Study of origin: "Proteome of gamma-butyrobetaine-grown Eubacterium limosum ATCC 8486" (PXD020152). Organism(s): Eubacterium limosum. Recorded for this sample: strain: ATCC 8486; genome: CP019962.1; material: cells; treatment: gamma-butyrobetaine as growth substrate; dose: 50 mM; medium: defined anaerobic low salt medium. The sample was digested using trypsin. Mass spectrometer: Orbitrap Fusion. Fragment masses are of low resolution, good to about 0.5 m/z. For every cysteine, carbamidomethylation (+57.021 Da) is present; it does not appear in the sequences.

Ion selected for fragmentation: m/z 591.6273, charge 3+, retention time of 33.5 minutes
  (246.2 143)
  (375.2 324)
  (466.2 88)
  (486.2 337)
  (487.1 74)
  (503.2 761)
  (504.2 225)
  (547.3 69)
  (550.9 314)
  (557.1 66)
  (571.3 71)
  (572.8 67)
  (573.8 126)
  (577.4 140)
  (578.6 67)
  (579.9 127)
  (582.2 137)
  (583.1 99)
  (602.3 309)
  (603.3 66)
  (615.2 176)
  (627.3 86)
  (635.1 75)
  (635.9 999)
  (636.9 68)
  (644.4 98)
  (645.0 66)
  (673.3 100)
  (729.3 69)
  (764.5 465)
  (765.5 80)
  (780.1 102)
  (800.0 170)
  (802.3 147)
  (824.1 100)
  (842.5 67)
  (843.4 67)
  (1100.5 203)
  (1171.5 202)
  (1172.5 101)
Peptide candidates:
- VN[Deamidated]ATVENIEEAVQEAR - 90%
Elemental formula: C73H121N21O30; Matched intensity: 81%; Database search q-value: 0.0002; Organism: Eubacterium limosum
Identified fragments: 246.2 [y2], 375.2 [y3], 466.2 [y8 2+], 486.2 [b5 or b9 2+], 503.2 [y4], 504.2 [y4 iso1], 550.9 [b10 2+], 577.4 [b11-H2O 2+], 579.9 [y10 2+], 602.3 [y5], 603.3 [y5 iso1], 615.2 [b6], 635.9 [b12 2+], 644.4 [y11 2+], 673.3 [y6], 729.3 [b7], 764.5 [b14 2+], 780.1 [y14 2+], 800.0 [b15 2+], 802.3 [y7], 842.5 [b8], 1100.5 [b10], 1171.5 [b11], 1172.5 [b11 iso1]